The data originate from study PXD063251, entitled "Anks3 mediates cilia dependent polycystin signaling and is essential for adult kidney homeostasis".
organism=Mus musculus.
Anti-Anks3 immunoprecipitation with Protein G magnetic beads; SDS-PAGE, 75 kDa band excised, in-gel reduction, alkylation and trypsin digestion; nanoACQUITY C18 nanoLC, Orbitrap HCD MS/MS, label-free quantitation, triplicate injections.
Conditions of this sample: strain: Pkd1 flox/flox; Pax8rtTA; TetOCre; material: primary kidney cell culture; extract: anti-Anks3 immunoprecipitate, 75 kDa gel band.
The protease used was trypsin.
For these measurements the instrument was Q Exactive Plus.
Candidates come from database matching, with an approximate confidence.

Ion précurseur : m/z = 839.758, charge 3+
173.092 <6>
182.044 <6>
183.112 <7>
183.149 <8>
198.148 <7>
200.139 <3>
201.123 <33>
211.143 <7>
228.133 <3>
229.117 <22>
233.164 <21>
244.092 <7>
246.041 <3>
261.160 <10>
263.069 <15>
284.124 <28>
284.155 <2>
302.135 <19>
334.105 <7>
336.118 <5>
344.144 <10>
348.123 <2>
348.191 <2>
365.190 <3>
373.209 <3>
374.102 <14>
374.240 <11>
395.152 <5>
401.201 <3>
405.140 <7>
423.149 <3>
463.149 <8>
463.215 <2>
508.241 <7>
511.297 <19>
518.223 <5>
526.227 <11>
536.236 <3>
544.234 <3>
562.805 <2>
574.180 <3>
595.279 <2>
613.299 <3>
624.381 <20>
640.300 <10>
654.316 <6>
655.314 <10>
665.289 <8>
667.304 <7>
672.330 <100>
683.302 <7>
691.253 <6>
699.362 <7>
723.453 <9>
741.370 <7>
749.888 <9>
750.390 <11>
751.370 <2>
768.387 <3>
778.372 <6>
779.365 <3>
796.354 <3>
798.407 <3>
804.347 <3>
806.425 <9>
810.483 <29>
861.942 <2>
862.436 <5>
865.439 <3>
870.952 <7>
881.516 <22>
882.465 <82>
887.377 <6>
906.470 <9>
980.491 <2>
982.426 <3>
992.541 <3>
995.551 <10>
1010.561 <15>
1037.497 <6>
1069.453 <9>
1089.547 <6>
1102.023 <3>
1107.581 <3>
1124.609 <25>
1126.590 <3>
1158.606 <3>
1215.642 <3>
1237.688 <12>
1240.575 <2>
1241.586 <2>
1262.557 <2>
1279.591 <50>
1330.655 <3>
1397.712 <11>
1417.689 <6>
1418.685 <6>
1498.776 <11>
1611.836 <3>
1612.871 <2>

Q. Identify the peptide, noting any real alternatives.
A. SKVEDM[Oxidation]AELTC[Carbamidomethyl]LNEASVLHNLK - 90%

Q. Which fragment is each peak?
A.
y(7): 810.483
y(10): 1124.609
y(8): 881.516
y(5): 624.381
y(4): 511.297
y(9): 1010.561
y(11): 1237.688
y(13)++ iso1: 750.390
y(13): 1498.776
y(3): 374.240
y(12): 1397.712
internal-VED: 344.144
y(13)++: 749.888
y(6): 723.453
y(14)++: 806.425
y(16)++: 906.470
internal-EDM[Oxidation]A: 463.149
y(15)++: 870.952
internal-DM[Oxidation]A: 334.105
y(12)++: 699.362
y(13)-NH3++: 741.370
y(18)++: 1037.497
y(15)-NH3++: 862.436
y(9)-H2O: 992.541
y(10)-NH3: 1107.581
y(14): 1611.836
y(19)++: 1102.023
internal-LHN: 365.190
internal-M[Oxidation]AE: 348.123
y(10)++: 562.805
y(15)-H2O++: 861.942

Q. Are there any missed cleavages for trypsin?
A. Uncut after K2; total 1.

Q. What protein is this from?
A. Myosin-10 (Myh10, Q61879), residues 85 to 106 (not unique: other genes encoding it, 1).